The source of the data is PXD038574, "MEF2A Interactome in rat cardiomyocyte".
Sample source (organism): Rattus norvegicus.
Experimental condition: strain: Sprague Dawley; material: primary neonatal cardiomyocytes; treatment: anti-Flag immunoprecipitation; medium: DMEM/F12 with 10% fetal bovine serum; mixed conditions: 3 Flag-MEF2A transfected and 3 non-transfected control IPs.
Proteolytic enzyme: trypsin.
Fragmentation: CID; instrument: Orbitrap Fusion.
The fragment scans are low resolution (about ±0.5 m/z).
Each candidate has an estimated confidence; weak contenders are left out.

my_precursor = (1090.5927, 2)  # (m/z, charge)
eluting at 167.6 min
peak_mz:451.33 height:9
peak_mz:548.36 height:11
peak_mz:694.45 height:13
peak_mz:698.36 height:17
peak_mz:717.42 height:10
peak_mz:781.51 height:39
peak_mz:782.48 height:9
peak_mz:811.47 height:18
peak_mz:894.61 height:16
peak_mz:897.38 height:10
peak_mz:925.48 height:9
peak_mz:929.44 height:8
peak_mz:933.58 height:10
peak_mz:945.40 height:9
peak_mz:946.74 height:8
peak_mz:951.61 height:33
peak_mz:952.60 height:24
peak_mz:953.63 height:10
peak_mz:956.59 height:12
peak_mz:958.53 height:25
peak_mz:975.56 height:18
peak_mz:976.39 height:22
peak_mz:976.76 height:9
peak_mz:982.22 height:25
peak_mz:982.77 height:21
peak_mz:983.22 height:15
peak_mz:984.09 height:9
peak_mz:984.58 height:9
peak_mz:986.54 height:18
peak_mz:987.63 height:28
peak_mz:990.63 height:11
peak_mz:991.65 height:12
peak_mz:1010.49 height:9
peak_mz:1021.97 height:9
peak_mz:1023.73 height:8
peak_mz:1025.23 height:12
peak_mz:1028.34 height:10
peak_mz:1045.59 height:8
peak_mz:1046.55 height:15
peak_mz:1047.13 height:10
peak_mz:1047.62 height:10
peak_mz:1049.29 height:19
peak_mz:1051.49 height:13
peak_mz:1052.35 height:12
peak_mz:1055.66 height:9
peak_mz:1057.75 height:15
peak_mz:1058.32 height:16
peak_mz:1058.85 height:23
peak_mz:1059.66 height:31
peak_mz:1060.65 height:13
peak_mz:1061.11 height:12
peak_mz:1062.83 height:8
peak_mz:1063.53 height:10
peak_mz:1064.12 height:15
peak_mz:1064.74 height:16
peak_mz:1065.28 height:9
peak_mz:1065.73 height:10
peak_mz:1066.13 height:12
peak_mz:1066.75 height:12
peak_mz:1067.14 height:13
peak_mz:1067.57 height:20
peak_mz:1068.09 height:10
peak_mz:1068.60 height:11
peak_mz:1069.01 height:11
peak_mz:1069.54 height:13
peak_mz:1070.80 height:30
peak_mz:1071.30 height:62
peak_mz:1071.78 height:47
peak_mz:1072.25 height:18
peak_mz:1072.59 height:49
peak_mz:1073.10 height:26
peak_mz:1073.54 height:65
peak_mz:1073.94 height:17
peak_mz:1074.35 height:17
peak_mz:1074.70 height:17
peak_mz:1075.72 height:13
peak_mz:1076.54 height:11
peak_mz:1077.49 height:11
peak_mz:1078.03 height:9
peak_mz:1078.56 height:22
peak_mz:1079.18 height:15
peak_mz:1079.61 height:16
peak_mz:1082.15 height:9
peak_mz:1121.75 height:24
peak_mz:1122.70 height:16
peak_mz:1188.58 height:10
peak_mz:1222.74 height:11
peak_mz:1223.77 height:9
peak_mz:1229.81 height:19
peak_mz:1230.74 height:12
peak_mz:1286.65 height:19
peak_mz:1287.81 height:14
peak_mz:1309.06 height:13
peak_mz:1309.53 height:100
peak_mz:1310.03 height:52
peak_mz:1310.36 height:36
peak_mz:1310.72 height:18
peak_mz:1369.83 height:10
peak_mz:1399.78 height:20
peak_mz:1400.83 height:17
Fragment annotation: {"y1": 451.33, "y3": 694.45, "y4": 781.51, "y5": 894.61, "y6": 951.61, "y7": 1064.74, "y8": 1121.75, "y9": 1222.74, "y10": 1369.83, "b7": 698.36, "b8": 811.47, "b9": 958.53, "b10": 1059.66, "b13": 1286.65, "b14": 1399.78, "y2-NH3": 548.36, "y6-H2O": 933.58, "y4 13C": 782.48, "y6 13C": 952.60, "b10 13C": 1060.65, "y8 13C": 1122.70, "y9 13C": 1223.77, "b13 13C": 1287.81, "b14 13C": 1400.83}
Possible sequences:
1. (ac)-ATPDSLALFTGLGLSENK(itraq8) (near certain, 99%)
Modified residues: acetylation on the N-terminus and an iTRAQ 8-plex tag on K18; Molecular formula: C90[13C]7H158N23[15N]O32; Monoisotopic mass: 2179.1679 Da; Precursor mass error: +1.3 ppm; Bond coverage: 10 of 17; Source protein: Glutamine--tRNA ligase (Qars1, Q66H61); Organism: Rattus norvegicus